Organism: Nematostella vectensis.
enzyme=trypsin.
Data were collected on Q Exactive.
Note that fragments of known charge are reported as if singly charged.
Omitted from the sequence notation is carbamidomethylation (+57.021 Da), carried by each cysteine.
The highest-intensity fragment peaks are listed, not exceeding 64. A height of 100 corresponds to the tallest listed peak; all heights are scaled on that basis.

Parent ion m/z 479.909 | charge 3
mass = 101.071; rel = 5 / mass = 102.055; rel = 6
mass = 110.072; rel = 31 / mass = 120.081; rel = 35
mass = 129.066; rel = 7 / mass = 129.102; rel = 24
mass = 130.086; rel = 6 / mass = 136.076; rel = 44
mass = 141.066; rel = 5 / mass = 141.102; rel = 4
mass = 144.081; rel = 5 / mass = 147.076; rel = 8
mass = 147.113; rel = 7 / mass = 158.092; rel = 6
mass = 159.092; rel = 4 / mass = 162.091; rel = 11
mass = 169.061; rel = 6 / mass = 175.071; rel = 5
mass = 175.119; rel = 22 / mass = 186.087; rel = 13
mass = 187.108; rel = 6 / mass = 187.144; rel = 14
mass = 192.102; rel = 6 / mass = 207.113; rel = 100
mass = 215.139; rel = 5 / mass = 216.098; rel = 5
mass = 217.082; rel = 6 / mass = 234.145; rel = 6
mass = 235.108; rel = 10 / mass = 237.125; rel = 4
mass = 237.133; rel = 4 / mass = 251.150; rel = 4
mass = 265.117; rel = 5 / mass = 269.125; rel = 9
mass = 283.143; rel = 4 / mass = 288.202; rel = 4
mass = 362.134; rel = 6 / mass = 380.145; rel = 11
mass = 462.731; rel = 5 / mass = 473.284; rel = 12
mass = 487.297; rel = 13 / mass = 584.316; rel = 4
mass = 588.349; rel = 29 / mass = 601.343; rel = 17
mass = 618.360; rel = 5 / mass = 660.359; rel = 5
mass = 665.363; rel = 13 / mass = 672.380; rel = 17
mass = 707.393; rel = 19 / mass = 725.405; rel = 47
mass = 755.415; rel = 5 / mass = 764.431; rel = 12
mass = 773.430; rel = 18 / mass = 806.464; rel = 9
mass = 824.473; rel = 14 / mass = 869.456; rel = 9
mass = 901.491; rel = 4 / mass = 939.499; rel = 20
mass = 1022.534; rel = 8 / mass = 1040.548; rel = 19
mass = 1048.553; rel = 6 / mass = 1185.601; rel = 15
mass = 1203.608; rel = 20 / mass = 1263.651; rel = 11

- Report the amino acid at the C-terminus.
  Arginine (R)

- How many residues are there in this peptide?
  12 residues.

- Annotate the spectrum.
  {"a2": 207.113, "y6": 725.405, "immonium Y": 136.076, "immonium F": 120.081, "immonium H": 110.072, "y5": 588.349, "y1": 175.119, "y10": 1203.608, "y8": 939.499, "y9": 1040.548, "y6-18": 707.393, "y10-18": 1185.601, "y7": 824.473, "y4": 487.297, "internal-YTD": 380.145, "b2": 235.108, "y7-18": 806.464, "y9-18": 1022.534, "internal-YTD-18": 362.134, "y1-17": 158.092, "internal-TD": 217.082, "immonium Q": 101.071, "internal-YT": 265.117, "internal-VH": 237.133, "internal-YT-28": 237.125}

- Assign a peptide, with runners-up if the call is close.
  * SFYTDVHTALQR, secure, 99%

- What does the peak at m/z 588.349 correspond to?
  The peak at m/z 588.349 is assigned to y5, which represents the last 5 residues (TALQR), charge 1+.

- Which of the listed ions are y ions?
  y1, y4, y5, y6, y7, y8, y9 and y10.

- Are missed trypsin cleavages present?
  Count: 0.

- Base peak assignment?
  At m/z 207.113 the ion is a2, which denotes the first 2 residues (SF), charge 1+, minus CO.